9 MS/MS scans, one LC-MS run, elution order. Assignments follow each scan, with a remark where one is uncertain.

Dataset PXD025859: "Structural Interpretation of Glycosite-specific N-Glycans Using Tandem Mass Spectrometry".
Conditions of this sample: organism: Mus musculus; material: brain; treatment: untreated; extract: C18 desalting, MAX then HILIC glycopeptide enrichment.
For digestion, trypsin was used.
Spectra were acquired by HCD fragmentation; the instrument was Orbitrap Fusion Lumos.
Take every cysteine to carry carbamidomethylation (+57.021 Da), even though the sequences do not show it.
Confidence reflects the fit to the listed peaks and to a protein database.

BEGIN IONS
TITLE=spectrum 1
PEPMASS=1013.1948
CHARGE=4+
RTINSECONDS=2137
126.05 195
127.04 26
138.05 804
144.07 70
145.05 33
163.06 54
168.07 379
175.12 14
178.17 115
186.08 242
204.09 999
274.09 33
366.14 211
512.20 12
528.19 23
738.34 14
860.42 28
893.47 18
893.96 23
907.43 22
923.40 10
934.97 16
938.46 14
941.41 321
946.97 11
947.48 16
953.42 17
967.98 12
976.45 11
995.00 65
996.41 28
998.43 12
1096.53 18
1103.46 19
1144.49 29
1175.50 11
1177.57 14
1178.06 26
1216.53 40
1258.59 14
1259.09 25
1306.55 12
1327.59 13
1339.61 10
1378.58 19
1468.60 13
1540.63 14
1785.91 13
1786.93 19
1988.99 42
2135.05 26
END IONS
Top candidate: none found

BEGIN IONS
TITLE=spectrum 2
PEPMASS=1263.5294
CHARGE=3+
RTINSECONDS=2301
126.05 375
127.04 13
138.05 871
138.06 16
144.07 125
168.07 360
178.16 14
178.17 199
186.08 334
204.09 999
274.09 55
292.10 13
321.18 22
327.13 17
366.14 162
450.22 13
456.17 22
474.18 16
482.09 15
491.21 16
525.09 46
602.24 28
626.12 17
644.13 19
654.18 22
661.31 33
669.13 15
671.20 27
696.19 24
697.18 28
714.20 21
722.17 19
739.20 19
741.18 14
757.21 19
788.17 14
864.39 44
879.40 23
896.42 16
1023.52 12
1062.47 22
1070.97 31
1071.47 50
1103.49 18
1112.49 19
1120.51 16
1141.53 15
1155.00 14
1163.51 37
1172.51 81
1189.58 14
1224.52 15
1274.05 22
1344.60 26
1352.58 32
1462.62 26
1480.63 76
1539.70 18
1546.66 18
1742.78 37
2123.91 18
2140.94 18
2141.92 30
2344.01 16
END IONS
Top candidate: ESQEQPVSDSHQQPNESSK plus an N-glycan near 1648 Da; its composition is open
ID confidence: probable, 90%
Competing matches: nothing close
Peaks accounted for: HexNAc fragment oxonium (138.05), HexNAc fragment oxonium (144.07), HexNAc-2H2O oxonium (168.07), HexNAc-H2O oxonium (186.08), HexNAc oxonium (204.09), y3 (321.18), b3-H2O (327.13), HexHexNAc oxonium (366.14), y4 (450.22), b4-H2O (456.17), b4 (474.18), b5 (602.24), y6 (661.31), Y0^2 (1070.97), Y0^2+i (1071.47), y10 (1141.53), Y1^2 (1172.51), b11 (1224.52), Y2^2 (1274.05), b12 (1352.58), b13-H2O (1462.62), b13 (1480.63), y14 (1539.70), Y0 (2140.94), Y1 (2344.01)

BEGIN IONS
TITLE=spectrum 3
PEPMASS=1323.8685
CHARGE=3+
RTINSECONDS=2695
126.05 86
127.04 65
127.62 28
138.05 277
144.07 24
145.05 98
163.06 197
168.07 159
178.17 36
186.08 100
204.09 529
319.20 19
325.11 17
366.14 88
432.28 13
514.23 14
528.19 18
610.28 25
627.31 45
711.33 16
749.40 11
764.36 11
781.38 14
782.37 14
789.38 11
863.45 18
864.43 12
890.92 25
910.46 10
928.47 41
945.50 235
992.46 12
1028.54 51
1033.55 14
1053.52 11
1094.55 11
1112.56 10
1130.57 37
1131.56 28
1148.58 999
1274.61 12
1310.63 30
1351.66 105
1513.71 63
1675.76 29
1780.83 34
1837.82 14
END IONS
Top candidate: DAVNNITAK carrying about 3024 Da of N-glycan of unsettled composition
ID confidence: probable, 90%
Competing matches: nothing close
Peaks accounted for: HexNAc fragment oxonium (138.05), HexNAc fragment oxonium (144.07), HexNAc-2H2O oxonium (168.07), HexNAc-H2O oxonium (186.08), HexNAc oxonium (204.09), y3 (319.20), HexHexNAc oxonium (366.14), y4 (432.28), b5 (514.23), Hex2HexNAc oxonium (528.19), b6-NH3 (610.28), b6 (627.31), b7-NH3 (711.33), b8-H2O (781.38), b8-NH3 (782.37), Y0 (945.50), Y1 (1148.58), Y2 (1351.66), Y3 (1513.71), Y4 (1675.76), Y5 (1837.82)

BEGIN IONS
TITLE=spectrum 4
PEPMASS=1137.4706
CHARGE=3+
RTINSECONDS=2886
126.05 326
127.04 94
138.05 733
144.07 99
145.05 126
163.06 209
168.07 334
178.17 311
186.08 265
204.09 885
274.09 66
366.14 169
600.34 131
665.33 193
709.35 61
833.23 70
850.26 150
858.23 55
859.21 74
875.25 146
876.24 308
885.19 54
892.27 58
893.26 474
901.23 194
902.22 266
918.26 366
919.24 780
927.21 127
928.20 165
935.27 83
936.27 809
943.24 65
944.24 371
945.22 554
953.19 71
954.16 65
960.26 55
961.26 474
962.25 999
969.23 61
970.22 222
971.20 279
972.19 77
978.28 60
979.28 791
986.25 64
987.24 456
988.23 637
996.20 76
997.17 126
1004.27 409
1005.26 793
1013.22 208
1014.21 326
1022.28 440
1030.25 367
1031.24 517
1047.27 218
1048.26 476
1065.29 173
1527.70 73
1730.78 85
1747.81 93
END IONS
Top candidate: no reliable match

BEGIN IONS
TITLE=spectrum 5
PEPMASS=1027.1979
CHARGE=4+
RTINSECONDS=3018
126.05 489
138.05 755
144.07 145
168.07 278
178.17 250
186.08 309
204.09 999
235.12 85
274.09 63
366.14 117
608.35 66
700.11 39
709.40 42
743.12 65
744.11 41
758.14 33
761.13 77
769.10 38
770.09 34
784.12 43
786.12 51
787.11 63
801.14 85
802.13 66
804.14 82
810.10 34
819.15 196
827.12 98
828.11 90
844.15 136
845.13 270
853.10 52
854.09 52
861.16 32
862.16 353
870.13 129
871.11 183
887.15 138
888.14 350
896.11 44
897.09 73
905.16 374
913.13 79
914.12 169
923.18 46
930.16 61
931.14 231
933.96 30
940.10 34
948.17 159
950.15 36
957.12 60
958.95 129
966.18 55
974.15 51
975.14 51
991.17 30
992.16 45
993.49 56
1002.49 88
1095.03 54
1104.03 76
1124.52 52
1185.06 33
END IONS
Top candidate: none found

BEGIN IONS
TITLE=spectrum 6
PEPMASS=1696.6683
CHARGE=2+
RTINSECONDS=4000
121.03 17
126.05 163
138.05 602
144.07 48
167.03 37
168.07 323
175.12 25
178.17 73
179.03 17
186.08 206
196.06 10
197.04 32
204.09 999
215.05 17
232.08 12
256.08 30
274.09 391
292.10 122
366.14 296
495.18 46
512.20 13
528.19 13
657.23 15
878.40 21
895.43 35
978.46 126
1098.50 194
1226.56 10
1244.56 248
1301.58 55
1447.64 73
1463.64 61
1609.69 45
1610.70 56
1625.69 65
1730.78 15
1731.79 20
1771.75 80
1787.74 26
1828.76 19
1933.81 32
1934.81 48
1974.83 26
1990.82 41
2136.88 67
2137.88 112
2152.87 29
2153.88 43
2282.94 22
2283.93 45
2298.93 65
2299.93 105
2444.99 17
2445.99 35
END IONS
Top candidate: no confident match

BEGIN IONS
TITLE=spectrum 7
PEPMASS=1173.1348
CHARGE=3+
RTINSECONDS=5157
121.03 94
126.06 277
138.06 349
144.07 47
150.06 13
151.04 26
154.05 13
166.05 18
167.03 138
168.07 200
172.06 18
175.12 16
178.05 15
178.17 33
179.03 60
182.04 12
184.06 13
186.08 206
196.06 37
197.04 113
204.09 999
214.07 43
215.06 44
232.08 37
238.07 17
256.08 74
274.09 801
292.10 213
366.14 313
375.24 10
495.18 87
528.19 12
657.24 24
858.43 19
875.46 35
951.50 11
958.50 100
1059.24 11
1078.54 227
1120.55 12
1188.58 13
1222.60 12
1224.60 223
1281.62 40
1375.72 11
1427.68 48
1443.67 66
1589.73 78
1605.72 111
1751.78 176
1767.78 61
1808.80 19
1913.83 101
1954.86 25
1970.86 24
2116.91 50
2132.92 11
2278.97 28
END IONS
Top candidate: GTDN(HexNAc4Hex5Fuc1NeuAc3)ITVR
ID confidence: probable, 90%
Competing matches: nothing close
Peaks accounted for: HexNAc fragment oxonium (138.06), HexNAc fragment oxonium (144.07), HexNAc-2H2O oxonium (168.07), y1 (175.12), HexNAc-H2O oxonium (186.08), HexNAc oxonium (204.09), NeuAc-H2O oxonium (274.09), NeuAc oxonium (292.10), HexHexNAc oxonium (366.14), y3 (375.24), Hex2HexNAc oxonium (528.19), HexHexNAcNeuAc oxonium (657.24), Y0 (875.46), Y1 (1078.54), Y1+Fuc (1224.60), Y2 (1281.62), Y2+Fuc (1427.68), Y3 (1443.67), Y4 (1605.72), Y5 (1767.78)

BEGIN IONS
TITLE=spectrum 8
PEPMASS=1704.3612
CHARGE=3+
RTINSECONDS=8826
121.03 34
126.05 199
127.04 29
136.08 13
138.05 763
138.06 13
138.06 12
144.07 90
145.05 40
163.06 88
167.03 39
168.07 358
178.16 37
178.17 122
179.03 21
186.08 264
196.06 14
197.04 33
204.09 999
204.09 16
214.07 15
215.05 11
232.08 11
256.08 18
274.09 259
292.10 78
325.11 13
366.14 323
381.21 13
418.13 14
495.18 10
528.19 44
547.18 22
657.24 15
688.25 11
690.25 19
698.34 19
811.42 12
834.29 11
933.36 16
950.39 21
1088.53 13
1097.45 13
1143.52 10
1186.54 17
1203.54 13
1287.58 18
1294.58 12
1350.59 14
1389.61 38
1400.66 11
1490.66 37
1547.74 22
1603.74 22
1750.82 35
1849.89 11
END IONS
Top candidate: unknown

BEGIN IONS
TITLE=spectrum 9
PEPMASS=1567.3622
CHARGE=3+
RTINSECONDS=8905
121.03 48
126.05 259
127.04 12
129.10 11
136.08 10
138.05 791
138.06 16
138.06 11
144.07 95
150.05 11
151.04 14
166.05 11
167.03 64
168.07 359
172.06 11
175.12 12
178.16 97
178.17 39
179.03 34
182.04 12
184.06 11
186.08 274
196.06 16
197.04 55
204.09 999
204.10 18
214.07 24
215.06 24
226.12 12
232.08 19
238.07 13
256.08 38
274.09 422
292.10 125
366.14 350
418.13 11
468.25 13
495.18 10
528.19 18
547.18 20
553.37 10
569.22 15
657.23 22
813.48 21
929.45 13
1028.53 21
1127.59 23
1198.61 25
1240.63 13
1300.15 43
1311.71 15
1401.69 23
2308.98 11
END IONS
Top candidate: YIITWDHVVALSNESTVTGYK with an N-glycan of about 2304 Da, composition not settled
ID confidence: probable, 90%
Competing matches: nothing close
Peaks accounted for: y1-H2O (129.10), immonium Y (136.08), HexNAc fragment oxonium (138.05), HexNAc fragment oxonium (144.07), HexNAc-2H2O oxonium (168.07), HexNAc-H2O oxonium (186.08), HexNAc oxonium (204.09), NeuAc-H2O oxonium (274.09), NeuAc oxonium (292.10), HexHexNAc oxonium (366.14), y4 (468.25), Hex2HexNAc oxonium (528.19), HexHexNAcNeuAc oxonium (657.23), b7 (929.45), b8 (1028.53), b9 (1127.59), Y1^2 (1300.15), b11 (1311.71), Y2^2 (1401.69)